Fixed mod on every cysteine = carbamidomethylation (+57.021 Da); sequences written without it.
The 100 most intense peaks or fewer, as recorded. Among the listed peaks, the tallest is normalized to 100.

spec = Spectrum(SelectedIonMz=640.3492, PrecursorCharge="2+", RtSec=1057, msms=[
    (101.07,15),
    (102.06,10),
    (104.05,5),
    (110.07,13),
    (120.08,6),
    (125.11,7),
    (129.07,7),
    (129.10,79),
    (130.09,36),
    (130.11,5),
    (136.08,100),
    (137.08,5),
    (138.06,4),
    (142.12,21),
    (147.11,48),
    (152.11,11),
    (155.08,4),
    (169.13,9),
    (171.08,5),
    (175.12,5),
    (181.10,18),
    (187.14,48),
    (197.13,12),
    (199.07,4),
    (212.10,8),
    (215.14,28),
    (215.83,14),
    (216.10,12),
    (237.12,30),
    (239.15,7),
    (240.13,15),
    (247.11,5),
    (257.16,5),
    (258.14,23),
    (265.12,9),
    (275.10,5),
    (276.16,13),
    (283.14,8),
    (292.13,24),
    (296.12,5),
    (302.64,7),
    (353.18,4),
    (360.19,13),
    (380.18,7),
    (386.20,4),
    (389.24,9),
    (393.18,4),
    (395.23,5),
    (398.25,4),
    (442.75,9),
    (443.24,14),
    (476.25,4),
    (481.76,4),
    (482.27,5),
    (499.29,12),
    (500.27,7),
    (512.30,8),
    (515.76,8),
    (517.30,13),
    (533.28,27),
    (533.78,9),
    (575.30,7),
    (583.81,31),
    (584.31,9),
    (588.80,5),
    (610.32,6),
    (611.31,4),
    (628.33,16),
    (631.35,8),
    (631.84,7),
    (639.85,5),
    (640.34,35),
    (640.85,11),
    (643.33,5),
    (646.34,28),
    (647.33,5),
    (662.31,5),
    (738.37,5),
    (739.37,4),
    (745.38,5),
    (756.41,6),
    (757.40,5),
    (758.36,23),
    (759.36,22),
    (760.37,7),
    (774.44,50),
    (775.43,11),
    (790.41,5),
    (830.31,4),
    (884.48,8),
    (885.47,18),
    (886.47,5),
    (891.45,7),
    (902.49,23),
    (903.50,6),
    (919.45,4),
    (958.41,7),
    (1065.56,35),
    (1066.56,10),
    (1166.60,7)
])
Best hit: LTYQKEQLEK
Probability: 99%
PTMs: none
Chemical formula: C57H94N14O19
Calculated monoisotopic mass: 1278.6820 Da
Mass error: +1.5 ppm
Intensity explained: 67%
Bonds covered: 9 of 9
Organism: Echinococcus multilocularis
Precursor neutral mass: 1278.684 Da
Fragment assignments:
147.11,y_1
276.16,y_2
389.24,y_3
517.30,y_4
646.34,y_5
774.44,y_6
902.49,y_7
1065.56,y_8
533.28,y_8^2
1166.60,y_9
583.81,y_9^2
215.14,b_2
891.45,b_7
129.10,y_1-18
130.09,y_1-17
258.14,y_2-18
499.29,y_4-18
500.27,y_4-17
628.33,y_5-18
884.48,y_7-18
885.47,y_7-17
442.75,y_7-18^2
443.24,y_7-17^2
197.13,b_2-18
360.19,b_3-18
187.14,a_2
631.84,parent-17^2
237.12,internal-TY-28
247.11,internal-TY-18
257.16,internal-QK
265.12,internal-TY
292.13,internal-YQ
386.20,internal-QKE
393.18,internal-TYQ
101.07,immonium Q
102.06,immonium E
136.08,immonium Y
130.11,y_1-18 M+1
137.08,immonium Y M+1
533.78,y_8^2 M+1
584.31,y_9^2 M+1
775.43,y_6 M+1
886.47,y_7-17 M+1
903.50,y_7 M+1
1066.56,y_8 M+1

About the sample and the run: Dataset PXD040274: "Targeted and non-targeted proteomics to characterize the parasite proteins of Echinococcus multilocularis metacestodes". organism=Echinococcus multilocularis. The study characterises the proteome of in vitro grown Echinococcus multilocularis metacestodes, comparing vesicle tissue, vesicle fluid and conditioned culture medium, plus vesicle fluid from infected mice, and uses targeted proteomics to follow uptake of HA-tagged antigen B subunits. Proteolysis was carried out with trypsin. Tandem mass spectra were obtained by HCD.